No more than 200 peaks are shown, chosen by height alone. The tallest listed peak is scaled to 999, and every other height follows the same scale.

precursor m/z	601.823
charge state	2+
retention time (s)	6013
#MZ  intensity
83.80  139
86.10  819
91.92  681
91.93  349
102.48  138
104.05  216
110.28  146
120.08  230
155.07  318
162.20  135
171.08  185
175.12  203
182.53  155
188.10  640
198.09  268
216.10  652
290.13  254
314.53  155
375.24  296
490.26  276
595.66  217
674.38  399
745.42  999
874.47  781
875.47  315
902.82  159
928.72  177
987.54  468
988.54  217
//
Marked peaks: 175.12 is y(1), 375.24 is y(3), 490.26 is y(4), 674.38 is y(6), 745.42 is y(7), 874.47 is y(8), 987.54 is y(9), 216.10 is b(2), 198.09 is b(2)-H2O, 188.10 is a(2), 86.10 is immonium L/I, 875.47 is y(8) isotope, 988.54 is y(9) isotope
Interpretation: NTLEAALDSIR
Certainty: 99%
Chemical formula: C50H87N15O19 | Calculated monoisotopic mass: 1201.6303 Da | Explained intensity: 63% | Bonds covered: 7 of 10 | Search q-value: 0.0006 | Protein match: Neuronal acetylcholine receptor subunit alpha-5 (CHRNA5, P30532) | Species: Homo sapiens | Order not shown by the fragments: N1-T2, A6-L7, S9-I10

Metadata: Source species: Homo sapiens. Sample conditions: material: cell line lysate, R-catcher-enriched proteins; treatment: R-catcher pull-down (N-terminal arginylation binder); extract: whole-protein tryptic digest, high-pH RPLC fractionated; fraction: high-pH fraction 04. Enzyme: trypsin. The spectra come from Q Exactive, and fragmentation was by HCD.